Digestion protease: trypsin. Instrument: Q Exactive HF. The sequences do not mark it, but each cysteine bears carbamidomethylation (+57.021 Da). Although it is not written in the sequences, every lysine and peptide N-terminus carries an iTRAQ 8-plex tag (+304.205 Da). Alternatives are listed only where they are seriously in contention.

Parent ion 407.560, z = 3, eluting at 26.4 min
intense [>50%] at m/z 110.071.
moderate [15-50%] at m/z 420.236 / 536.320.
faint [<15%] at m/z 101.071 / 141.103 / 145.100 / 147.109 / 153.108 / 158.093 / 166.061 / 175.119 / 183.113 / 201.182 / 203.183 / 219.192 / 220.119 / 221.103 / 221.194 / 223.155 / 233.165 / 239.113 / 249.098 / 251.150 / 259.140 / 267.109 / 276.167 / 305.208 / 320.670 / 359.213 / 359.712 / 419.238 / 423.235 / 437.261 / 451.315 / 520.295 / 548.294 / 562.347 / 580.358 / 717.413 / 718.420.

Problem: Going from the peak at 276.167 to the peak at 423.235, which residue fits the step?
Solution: Gap of 147.068 observed, consistent with residue mass 147.068 for phenylalanine (F).

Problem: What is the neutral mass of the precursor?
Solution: Neutral mass: 1219.658 Da; formula: (m/z − 1.00728) × 3.

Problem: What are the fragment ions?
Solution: 175.119 (y1 +R), 276.167 (y2 +T), 423.235 (y3 +F), 536.320 (y4 +L), 420.236 (b1 +D), 548.294 (b2 +Q), 158.093 (y1-NH3), 259.140 (y2-NH3), 223.155 (int HL-CO), 251.150 (int HL), 101.071 (immonium Q), 110.071 (immonium H)

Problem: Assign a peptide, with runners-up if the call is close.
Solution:
#1 DQHLFTR (prob. 99%)